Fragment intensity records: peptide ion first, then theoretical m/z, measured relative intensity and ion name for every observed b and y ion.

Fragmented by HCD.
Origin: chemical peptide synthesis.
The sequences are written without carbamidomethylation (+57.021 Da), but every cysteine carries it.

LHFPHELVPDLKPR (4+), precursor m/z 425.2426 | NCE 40
175.12: 60 <y_1>
251.15: 44 <b_2>
257.18: 5 <y_4^2>
272.17: 100 <y_2>
316.67: 7 <b_5^2>
363.22: 18 <y_6^2>
381.19: 52 <b_6^2>
398.22: 8 <b_3>
400.27: 24 <y_3>
437.73: 13 <b_7^2>
513.35: 22 <y_4>
628.38: 14 <y_5>
632.33: 7 <b_5>
725.43: 28 <y_6>
761.37: 8 <b_6>

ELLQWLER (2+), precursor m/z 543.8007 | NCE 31
175.12: 35 <y_1>
243.13: 34 <b_2>
304.16: 29 <y_2>
417.25: 34 <y_3>
603.32: 100 <y_4>
731.38: 78 <y_5>
844.47: 60 <y_6>

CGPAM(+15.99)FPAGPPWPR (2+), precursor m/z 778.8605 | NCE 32
175.12: 5 <y_1>
218.06: 7 <b_2>
272.17: 12 <y_2>
315.11: 12 <b_3>
386.15: 7 <b_4>
439.24: 2 <y_8^2>
458.25: 2 <y_3>
533.18: 5 <b_5>
555.30: 4 <y_4>
586.29: 1 <y_10^2>
652.36: 13 <y_5>
670.33: 11 <y_12^2>
680.25: 4 <b_6>
709.38: 13 <y_6>
780.42: 8 <y_7>
877.47: 100 <y_8>
905.36: 1 <b_9>
1024.54: 41 <y_9>
1171.57: 7 <y_10>
1242.61: 5 <y_11>
1339.66: 2 <y_12>

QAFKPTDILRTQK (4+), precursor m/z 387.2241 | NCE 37
147.11: 100 <y_1>
200.10: 2 <b_2>
275.17: 3 <y_2>
323.21: 5 <y_5^2>
337.19: 3 <b_6^2>
357.88: 3 <y_9^3>
376.22: 7 <y_3>
379.75: 13 <y_6^2>
437.26: 7 <y_7^2>
473.28: 3 <y_12^3>
487.79: 17 <y_8^2>
532.32: 23 <y_4>
536.31: 15 <y_9^2>
600.36: 5 <y_10^2>
645.40: 50 <y_5>
700.39: 7 <b_12^2>
758.49: 37 <y_6>
873.52: 58 <y_7>
901.48: 6 <b_8>
974.56: 43 <y_8>
1071.62: 5 <y_9>

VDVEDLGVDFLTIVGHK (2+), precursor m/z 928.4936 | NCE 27
147.11: 4 <y_1>
215.10: 16 <b_2>
284.17: 6 <y_2>
314.17: 21 <b_3>
341.19: 31 <y_3>
440.26: 22 <y_4>
443.21: 16 <b_4>
553.35: 12 <y_5>
558.24: 36 <b_5>
593.33: 1 <y_11^2>
649.88: 6 <y_12^2>
654.39: 17 <y_6>
671.32: 19 <b_6>
707.39: 7 <y_13^2>
728.35: 24 <b_7>
767.48: 12 <y_7>
771.91: 10 <y_14^2>
821.45: 14 <y_15^2>
827.41: 11 <b_8>
855.44: 3 <b_16^2>
878.96: 5 <y_16^2>
914.55: 21 <y_8>
942.44: 5 <b_9>
1029.57: 62 <y_9>
1089.51: 2 <b_10>
1128.64: 24 <y_10>
1185.66: 100 <y_11>
1202.59: 2 <b_11>
1298.75: 23 <y_12>
1303.64: 2 <b_12>
1413.77: 20 <y_13>
1416.73: 1 <b_13>
1542.82: 9 <y_14>

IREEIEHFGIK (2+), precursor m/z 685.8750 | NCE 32
147.11: 23 <y_1>
260.20: 6 <y_2>
270.19: 3 <b_2>
317.22: 25 <y_3>
399.24: 3 <b_3>
454.24: 61 <b_7^2>
464.29: 22 <y_4>
527.77: 17 <b_8^2>
528.28: 22 <b_4>
556.28: 100 <b_9^2>
601.35: 9 <y_5>
612.82: 16 <b_10^2>
641.36: 9 <b_5>
730.39: 5 <y_6>
770.40: 45 <b_6>
907.46: 30 <b_7>
1054.53: 11 <b_8>
1101.56: 8 <y_9>
1111.55: 10 <b_9>
1224.64: 4 <b_10>

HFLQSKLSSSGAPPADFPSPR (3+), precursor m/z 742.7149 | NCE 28
175.12: 1 <y_1>
272.17: 1 <y_2>
285.13: 9 <b_2>
398.22: 1 <b_3>
427.75: 1 <b_7^2>
443.72: 3 <y_8^2>
456.26: 3 <y_4>
471.26: 1 <b_8^2>
492.25: 60 <y_9^2>
526.28: 4 <b_4>
558.30: 1 <b_10^2>
603.32: 12 <y_5>
613.31: 5 <b_5>
622.33: 7 <b_12^2>
670.85: 5 <b_13^2>
718.35: 3 <y_6>
719.38: 1 <b_14^2>
741.40: 2 <b_6>
743.37: 100 <y_15^2>
789.39: 2 <y_7>
812.41: 3 <b_16^2>
850.93: 1 <y_17^2>
854.49: 1 <b_7>
886.44: 16 <y_8>
914.96: 2 <y_18^2>
941.52: 1 <b_8>
971.51: 6 <y_19^2>
983.49: 27 <y_9>
1045.04: 2 <y_20^2>
1054.53: 2 <y_10>
1111.55: 4 <y_11>
1198.59: 2 <y_12>
1243.64: 15 <b_12>
1285.62: 2 <y_13>
1372.65: 2 <y_14>

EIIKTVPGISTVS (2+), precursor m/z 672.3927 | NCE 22
106.05: 1 <y_1>
205.12: 47 <y_2>
243.13: 20 <b_2>
306.17: 11 <y_3>
356.22: 9 <b_3>
391.24: 1 <b_7^2>
393.20: 35 <y_4>
419.76: 2 <b_8^2>
476.30: 100 <b_9^2>
484.31: 4 <b_4>
506.28: 2 <y_5>
519.81: 18 <b_10^2>
551.33: 3 <y_11^2>
563.30: 3 <y_6>
570.34: 16 <b_11^2>
585.36: 5 <b_5>
619.87: 12 <b_12^2>
660.36: 73 <y_7>
684.43: 48 <b_6>
759.42: 2 <y_8>
781.48: 2 <b_7>
838.50: 8 <b_8>
860.47: 1 <y_9>
951.59: 31 <b_9>
988.57: 3 <y_10>
1038.62: 10 <b_10>
1101.65: 3 <y_11>
1139.67: 19 <b_11>

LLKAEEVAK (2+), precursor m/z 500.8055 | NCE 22
147.11: 8 <y_1>
218.15: 6 <y_2>
227.18: 24 <b_2>
317.22: 5 <y_3>
355.27: 4 <b_3>
387.72: 100 <y_7^2>
426.31: 4 <b_4>
427.75: 1 <b_8^2>
444.26: 30 <y_8^2>
446.26: 4 <y_4>
555.35: 2 <b_5>
575.30: 6 <y_5>
646.34: 34 <y_6>
684.39: 3 <b_6>
774.44: 45 <y_7>
783.46: 3 <b_7>
854.50: 6 <b_8>
887.52: 3 <y_8>

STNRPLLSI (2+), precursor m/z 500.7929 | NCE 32
132.10: 47 <y_1>
189.09: 11 <b_2>
219.13: 94 <y_2>
230.12: 1 <b_4^2>
278.65: 7 <b_5^2>
303.13: 1 <b_3>
332.22: 3 <y_3>
335.19: 7 <b_6^2>
391.73: 8 <b_7^2>
435.25: 7 <b_8^2>
459.23: 27 <b_4>
542.35: 3 <y_5>
556.28: 2 <b_5>
669.37: 70 <b_6>
698.46: 4 <y_6>
782.45: 100 <b_7>
812.50: 30 <y_7>
869.48: 40 <b_8>
913.55: 2 <y_8>

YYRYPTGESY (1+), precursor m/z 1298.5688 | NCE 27
483.24: 42 <b_3>
646.30: 29 <b_4>
653.28: 74 <y_6>
816.34: 32 <y_7>
972.44: 11 <y_8>
1030.46: 52 <b_8>
1117.49: 17 <b_9>
1135.51: 100 <y_9>

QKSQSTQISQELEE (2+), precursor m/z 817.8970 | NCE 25
148.06: 21 <y_1>
257.16: 10 <b_2>
277.10: 56 <y_2>
344.19: 9 <b_3>
390.19: 51 <y_3>
472.25: 14 <b_4>
519.23: 32 <y_4>
558.79: 11 <b_10^2>
559.28: 22 <b_5>
623.31: 100 <b_11^2>
647.29: 22 <y_5>
660.33: 17 <b_6>
679.85: 57 <b_12^2>
734.32: 58 <y_6>
744.37: 89 <b_13^2>
753.87: 4 <y_13^2>
788.39: 26 <b_7>
847.40: 21 <y_7>
901.47: 86 <b_8>
975.46: 14 <y_8>
988.51: 23 <b_9>
1076.51: 7 <y_9>
1116.56: 24 <b_10>
1163.54: 4 <y_10>
1245.61: 36 <b_11>
1358.69: 29 <b_12>
1378.63: 6 <y_12>

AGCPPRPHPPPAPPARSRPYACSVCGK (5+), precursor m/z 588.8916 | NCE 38
129.07: 35 <b_2>
147.11: 32 <y_1>
204.13: 40 <y_2>
289.10: 44 <b_3>
364.16: 41 <y_3>
437.21: 7 <b_8^2>
550.27: 8 <y_5>
569.28: 26 <y_15^3>
592.96: 7 <y_16^3>
618.31: 11 <b_12^2>
625.31: 100 <y_17^3>
639.30: 10 <b_6>
657.66: 98 <y_18^3>
690.01: 35 <y_19^3>
804.89: 14 <y_14^2>
826.74: 11 <b_23^3>
852.43: 14 <y_23^3>
853.42: 43 <y_15^2>
873.41: 90 <b_8>
884.78: 9 <y_24^3>
888.94: 13 <y_16^2>
937.46: 75 <y_17^2>
970.47: 15 <b_9>
985.99: 57 <y_18^2>
1034.51: 13 <y_19^2>

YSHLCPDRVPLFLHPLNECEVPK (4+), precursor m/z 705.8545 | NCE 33
147.11: 16 <y_1>
244.17: 100 <y_2>
251.10: 4 <b_2>
343.23: 6 <y_3>
388.16: 19 <b_3>
501.25: 6 <b_4>
515.23: 5 <b_8^2>
543.27: 37 <y_9^2>
564.77: 8 <b_9^2>
579.30: 4 <b_14^3>
611.80: 4 <y_10^2>
613.29: 6 <b_10^2>
649.34: 6 <b_16^3>
661.28: 4 <b_5>
668.34: 3 <y_11^2>
669.83: 18 <b_11^2>
687.36: 6 <b_17^3>
720.71: 5 <y_18^3>
730.37: 11 <b_18^3>
743.37: 28 <b_12^2>
761.35: 4 <y_6>
774.06: 7 <y_19^3>
799.91: 16 <b_13^2>
811.75: 9 <y_20^3>
826.73: 6 <b_20^3>
857.44: 6 <y_21^3>
868.44: 11 <b_14^2>
875.39: 16 <y_7>
988.48: 7 <y_8>
1085.53: 27 <y_9>
1239.59: 8 <b_20^2>
1598.81: 6 <b_13>